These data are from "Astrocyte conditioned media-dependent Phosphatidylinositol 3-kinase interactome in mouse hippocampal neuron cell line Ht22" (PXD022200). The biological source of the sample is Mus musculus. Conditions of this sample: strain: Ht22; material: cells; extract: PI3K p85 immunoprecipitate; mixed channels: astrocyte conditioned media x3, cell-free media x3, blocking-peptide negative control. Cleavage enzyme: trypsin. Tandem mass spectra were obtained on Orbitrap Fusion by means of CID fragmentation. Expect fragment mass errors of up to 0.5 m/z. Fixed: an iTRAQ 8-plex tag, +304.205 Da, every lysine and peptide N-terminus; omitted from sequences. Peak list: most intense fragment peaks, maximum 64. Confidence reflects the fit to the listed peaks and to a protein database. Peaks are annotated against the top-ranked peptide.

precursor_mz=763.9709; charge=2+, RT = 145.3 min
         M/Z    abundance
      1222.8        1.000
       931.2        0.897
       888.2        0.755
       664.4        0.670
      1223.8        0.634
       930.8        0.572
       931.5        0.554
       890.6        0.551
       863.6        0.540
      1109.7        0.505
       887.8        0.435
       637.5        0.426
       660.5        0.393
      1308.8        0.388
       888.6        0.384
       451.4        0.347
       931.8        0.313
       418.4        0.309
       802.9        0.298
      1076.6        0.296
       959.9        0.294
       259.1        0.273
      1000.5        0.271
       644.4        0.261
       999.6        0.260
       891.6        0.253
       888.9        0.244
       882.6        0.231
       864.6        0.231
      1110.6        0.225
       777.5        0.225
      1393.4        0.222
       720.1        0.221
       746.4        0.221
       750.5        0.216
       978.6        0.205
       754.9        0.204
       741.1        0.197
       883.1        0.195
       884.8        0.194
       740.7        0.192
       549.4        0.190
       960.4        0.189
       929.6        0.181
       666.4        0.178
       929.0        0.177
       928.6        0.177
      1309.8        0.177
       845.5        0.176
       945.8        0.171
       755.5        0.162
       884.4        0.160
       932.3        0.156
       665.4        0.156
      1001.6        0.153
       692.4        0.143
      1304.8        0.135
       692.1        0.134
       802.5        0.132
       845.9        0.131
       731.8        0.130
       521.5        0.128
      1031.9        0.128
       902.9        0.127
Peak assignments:
m/z 451.4: y1 +K
m/z 637.5: y2 +W
m/z 750.5: y3 +L
m/z 863.6: y4 +L
m/z 978.6: y5 +D
m/z 1109.7: y6 +M
m/z 418.4: b1 +L
m/z 549.4: b2 +M
m/z 664.4: b3 +D
m/z 777.5: b4 +L
m/z 890.6: b5 +L
m/z 1076.6: b6 +W
m/z 521.5: a2
m/z 754.9: precursor-H2O++
m/z 665.4: b3 13C
m/z 864.6: y4 13C
m/z 891.6: b5 13C
m/z 1110.6: y6 13C
Candidate sequences: {"LMDLLWK": 0.99}
Mods: only the fixed ones; Calculated monoisotopic mass: 1525.9152 Da; Explained intensity: 30%; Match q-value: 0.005; Protein's organism: Mus musculus; Residues the ladder does not order: none